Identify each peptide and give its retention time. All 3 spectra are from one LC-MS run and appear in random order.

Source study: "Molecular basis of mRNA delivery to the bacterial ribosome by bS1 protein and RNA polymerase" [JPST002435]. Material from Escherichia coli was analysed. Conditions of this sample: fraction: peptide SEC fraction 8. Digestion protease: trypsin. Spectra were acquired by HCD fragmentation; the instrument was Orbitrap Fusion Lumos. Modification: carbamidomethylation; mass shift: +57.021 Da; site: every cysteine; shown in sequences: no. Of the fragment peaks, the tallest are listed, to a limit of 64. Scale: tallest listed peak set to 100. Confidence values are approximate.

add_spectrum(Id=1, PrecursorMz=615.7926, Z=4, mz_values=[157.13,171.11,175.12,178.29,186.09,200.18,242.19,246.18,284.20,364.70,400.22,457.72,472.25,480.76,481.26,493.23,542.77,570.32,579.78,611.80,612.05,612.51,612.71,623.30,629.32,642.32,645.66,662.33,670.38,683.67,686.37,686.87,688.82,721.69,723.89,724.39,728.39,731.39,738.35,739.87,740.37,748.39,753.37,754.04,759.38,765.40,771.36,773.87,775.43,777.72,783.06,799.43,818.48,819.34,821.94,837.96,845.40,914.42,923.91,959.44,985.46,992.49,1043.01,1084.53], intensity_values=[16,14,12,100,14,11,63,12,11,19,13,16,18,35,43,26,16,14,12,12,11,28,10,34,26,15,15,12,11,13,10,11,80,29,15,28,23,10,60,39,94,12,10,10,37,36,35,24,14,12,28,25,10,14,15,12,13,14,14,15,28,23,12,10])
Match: RENELEE(me)AVMSDRDTGAAAEPR (confidence 0.90)
Identified fragments:
- 175.12: y1
- 472.25: y4
- 579.78: y11^2
- 623.30: y12^2
- 688.82: y13^2
- 738.35: y14^2
- 773.87: y15^2
- 845.40: y16^2
- 642.32: b5
- 771.36: b6
- 914.42: b7
- 457.72: b7^2
- 985.46: b8
- 493.23: b8^2
- 1084.53: b9
- 542.77: b9^2
- 923.91: b16^2
- 959.44: b17^2
tR = 34.5 min

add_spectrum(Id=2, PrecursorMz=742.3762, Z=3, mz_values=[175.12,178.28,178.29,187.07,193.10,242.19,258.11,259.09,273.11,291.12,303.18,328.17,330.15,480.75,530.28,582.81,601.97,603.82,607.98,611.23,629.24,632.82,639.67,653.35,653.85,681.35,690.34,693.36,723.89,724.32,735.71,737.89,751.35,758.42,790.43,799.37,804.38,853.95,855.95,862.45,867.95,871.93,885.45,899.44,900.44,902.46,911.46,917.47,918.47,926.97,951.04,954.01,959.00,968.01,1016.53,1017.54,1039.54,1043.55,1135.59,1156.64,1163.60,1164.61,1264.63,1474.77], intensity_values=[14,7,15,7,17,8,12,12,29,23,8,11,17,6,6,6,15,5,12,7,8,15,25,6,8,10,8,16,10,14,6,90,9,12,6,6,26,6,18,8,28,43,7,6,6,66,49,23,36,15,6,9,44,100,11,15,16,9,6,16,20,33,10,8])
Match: VRDDANTLHIEPLPYSLE(me)E (confidence 0.85) / other (confidence 0.15)
Identified fragments:
- 291.12: y2
- 751.35: y6
- 885.45: b8
- 1135.59: b10
- 1264.63: b11
- 632.82: b11^2
- 681.35: b12^2
- 1474.77: b13
- 737.89: b13^2
- 867.95: b15^2
- 911.46: b16^2
- 968.01: b17^2
- 1039.54: b18^2
- 273.11: y2-H2O
- 902.46: b16-H2O^2
- 959.00: b17-H2O^2
- 187.07: DA internal
tR = 69.6 min

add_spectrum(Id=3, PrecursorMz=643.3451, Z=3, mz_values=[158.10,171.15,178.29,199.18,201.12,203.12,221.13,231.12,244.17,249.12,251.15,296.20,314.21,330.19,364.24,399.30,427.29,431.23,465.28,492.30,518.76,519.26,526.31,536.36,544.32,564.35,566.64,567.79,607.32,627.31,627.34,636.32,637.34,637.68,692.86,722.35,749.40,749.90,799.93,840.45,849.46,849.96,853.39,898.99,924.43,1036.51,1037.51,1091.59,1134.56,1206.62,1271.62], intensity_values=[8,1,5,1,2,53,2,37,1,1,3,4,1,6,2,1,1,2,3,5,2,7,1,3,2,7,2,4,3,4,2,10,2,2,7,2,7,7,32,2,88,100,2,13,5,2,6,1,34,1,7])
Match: MVVTLIHPIAMDDGLRF (confidence 0.99)
Identified fragments:
- 492.30: y4
- 607.32: y5
- 722.35: y6
- 853.39: y7
- 924.43: y8
- 1037.51: y9
- 519.26: y9^2
- 1134.56: y10
- 567.79: y10^2
- 1271.62: y11
- 636.32: y11^2
- 692.86: y12^2
- 749.40: y13^2
- 799.93: y14^2
- 849.46: y15^2
- 566.64: y15^3
- 898.99: y16^2
- 231.12: b2
- 330.19: b3
- 431.23: b4
- 544.32: b5
- 627.31: y11-H2O^2
- 840.45: y15-H2O^2
- 526.31: b5-H2O
- 203.12: a2
- 637.34: prec-H2O^3
- 637.68: prec-NH3^3
- 201.12: VT internal
- 251.15: IH internal
- 296.20: VTL-H2O internal
- 314.21: VTL internal
- 364.24: LIH internal
- 427.29: VTLI internal
- 465.28: TLIH internal
- 749.90: y13^2 iso1
- 849.96: y15^2 iso1
tR = 78.3 min